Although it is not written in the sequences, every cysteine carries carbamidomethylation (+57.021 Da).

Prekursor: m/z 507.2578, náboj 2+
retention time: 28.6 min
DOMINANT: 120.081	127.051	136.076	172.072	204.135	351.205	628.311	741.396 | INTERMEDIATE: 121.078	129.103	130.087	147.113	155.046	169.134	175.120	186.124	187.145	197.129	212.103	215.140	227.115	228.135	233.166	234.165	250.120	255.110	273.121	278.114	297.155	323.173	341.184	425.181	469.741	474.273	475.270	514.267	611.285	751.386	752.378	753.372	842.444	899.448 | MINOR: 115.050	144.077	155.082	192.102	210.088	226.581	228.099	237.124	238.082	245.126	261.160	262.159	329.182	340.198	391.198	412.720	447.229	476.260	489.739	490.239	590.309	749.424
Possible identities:
1. NGLYSAGFGK [98%]
Molecular formula: C46H68N12O14
Mass error: +3.2 ppm
Share of listed intensity explained: 40%
Bonds covered: 4 of 9
Precursor neutral mass: 1012.501 Da
Stretches of unproven order: N1-G2, L3-G7
Peak labels: 120.081 (Imm-F); 129.103 (y1-H2O); 130.087 (y1-NH3); 136.076 (Imm-Y); 144.077 (a2); 147.113 (y1); 155.046 (b2-NH3); 172.072 (b2); 186.124 (y2-H2O); 204.135 (y2); 351.205 (y3); 391.198 (y4-NH3); 412.720 (y8-H2O 2+); 842.444 (y8)

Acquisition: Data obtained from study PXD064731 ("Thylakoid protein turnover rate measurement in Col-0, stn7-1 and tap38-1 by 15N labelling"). The analysed material came from Arabidopsis thaliana. Sample conditions: strain: Col-0; genotype: wild type; treatment: 15N metabolic labelling. Peptides were produced with trypsin as the protease. MS2 spectra: HCD, acquired on Orbitrap Exploris 240.